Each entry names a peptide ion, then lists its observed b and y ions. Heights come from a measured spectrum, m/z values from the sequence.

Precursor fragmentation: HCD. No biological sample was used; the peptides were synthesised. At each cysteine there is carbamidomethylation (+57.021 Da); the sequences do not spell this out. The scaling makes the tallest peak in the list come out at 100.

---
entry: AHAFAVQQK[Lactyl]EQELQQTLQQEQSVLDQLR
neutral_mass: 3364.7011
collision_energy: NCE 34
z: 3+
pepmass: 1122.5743
peak_list:
  175.119: 84  # y1
  209.103: 39  # b2
  280.140: 42  # b3
  288.203: 33  # y2
  416.262: 79  # y3
  427.209: 12  # b4
  498.246: 46  # b5
  531.289: 67  # y4
  597.314: 68  # b6
  644.373: 90  # y5
  720.349: 18  # b12++
  725.373: 32  # b7
  743.441: 34  # y6
  830.473: 54  # y7
  853.432: 32  # b8
  958.532: 49  # y8
  1053.548: 33  # b9
  1087.574: 61  # y9
  1182.590: 39  # b10
  1215.633: 100  # y10
  1310.649: 25  # b11
  1343.691: 67  # y11
  1439.691: 24  # b12
  1456.775: 31  # y12
  1552.775: 37  # b13
  1557.823: 29  # y13

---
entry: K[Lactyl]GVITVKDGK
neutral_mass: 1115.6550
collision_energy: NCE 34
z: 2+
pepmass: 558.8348
peak_list:
  147.113: 19  # y1
  204.134: 28  # y2
  258.145: 49  # b2
  319.161: 22  # y3
  357.213: 100  # b3
  380.732: 1  # y7++
  447.256: 28  # y4
  458.777: 1  # y9++
  470.297: 9  # b4
  546.325: 16  # y5
  571.345: 2  # b5
  647.372: 50  # y6
  670.413: 2  # b6
  760.456: 53  # y7
  859.525: 23  # y8
  913.535: 11  # b8
  916.546: 39  # y9
  970.557: 2  # b9

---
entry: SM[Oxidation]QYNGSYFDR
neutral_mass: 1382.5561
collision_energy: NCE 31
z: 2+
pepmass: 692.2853
peak_list:
  175.119: 100  # y1
  235.075: 44  # b2
  290.146: 10  # y2
  344.158: 2  # y5++
  363.133: 25  # b3
  437.214: 4  # y3
  526.197: 6  # b4
  600.278: 10  # y4
  640.240: 1  # b5
  687.310: 11  # y5
  744.331: 30  # y6
  858.374: 56  # y7
  1021.437: 52  # y8
  1149.496: 53  # y9
  1209.452: 1  # b10